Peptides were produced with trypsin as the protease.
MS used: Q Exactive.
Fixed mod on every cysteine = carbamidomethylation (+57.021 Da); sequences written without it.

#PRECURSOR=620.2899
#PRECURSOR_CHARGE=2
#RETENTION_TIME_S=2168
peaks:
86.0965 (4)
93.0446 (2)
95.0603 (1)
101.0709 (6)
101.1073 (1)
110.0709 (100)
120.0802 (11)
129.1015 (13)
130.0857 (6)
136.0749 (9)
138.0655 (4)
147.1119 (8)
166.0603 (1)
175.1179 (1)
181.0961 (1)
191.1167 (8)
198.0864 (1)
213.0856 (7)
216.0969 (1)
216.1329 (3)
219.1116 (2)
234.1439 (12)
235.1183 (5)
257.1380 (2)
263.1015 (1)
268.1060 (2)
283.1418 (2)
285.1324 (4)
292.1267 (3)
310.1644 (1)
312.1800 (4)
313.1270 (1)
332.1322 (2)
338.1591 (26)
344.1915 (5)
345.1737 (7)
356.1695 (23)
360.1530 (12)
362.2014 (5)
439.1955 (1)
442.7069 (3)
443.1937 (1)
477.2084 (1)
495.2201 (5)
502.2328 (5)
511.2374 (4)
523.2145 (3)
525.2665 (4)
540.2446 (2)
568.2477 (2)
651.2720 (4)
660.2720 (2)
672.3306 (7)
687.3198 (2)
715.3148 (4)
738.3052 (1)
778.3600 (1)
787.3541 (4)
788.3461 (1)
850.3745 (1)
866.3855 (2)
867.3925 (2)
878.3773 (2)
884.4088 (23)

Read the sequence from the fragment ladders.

The precursor at m/z 620.2899 with charge 2+ has a neutral mass of 1238.565 Da.

y ladder from the C-terminus, baseline water + proton = 19.018:
y1 147.1119: +128.0941 = K
y2 234.1439: +87.0320 = S
y3 362.2014: +128.0575 = Q
y4 525.2665: +163.0651 = Y
y5 672.3306: +147.0641 = F
y6 787.3541: +115.0235 = D
y7 884.4088: +97.0547 = P
Delta mass, final y ion to intact peptide (MH+): 355.16 = a gap, left open

Stepping through the b ions from the N-terminus, beginning from a proton (1.007):
b2 219.1116: +218.1043 = possibly A + F
b3 356.1695: +137.0579 = H
b5 568.2477: +212.0782 = possibly D + P
b6 715.3148: +147.0671 = F
b7 878.3773: +163.0625 = Y
From the last b ion to the whole peptide (MH+ - H2O): 343.18 = a gap, left open

These steps get as far as (218.1043 Da)HPDFYQSK, leaving the gaps open.

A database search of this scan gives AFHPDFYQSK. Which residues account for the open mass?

AF accounts for the 218.1043 gap (calc. 218.106).
The peptide's calculated mass is 1238.572 Da.

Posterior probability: 99%
Fragment assignments:
| m/z | ion |
|---|---|
| 101.0709 | immonium Q |
| 101.1073 | immonium K |
| 110.0709 | immonium H |
| 120.0802 | immonium F |
| 129.1015 | y1-H2O |
| 130.0857 | y1-NH3 |
| 136.0749 | immonium Y |
| 147.1119 | y1 |
| 191.1167 | a2 |
| 198.0864 | internal QS-H2O |
| 213.0856 | internal PD |
| 216.0969 | internal QS |
| 216.1329 | y2-H2O |
| 219.1116 | b2 |
| 234.1439 | y2 |
| 235.1183 | internal HP |
| 257.1380 | internal FH-CO |
| 263.1015 | internal DF |
| 285.1324 | internal FH |
| 292.1267 | internal YQ |
| 338.1591 | b3-H2O |
| 344.1915 | y3-H2O |
| 345.1737 | y3-NH3 |
| 356.1695 | b3 |
| 360.1530 | internal PDF |
| 362.2014 | y3 |
| 439.1955 | internal FYQ |
| 442.7069 | y7++ |
| 502.2328 | y8-H2O++ |
| 511.2374 | y8++ |
| 523.2145 | internal PDFY |
| 525.2665 | y4 |
| 568.2477 | b5 |
| 651.2720 | internal PDFYQ |
| 672.3306 | y5 |
| 687.3198 | a6 |
| 715.3148 | b6 |
| 738.3052 | internal PDFYQS |
| 787.3541 | y6 |
| 878.3773 | b7 |
| 884.4088 | y7 |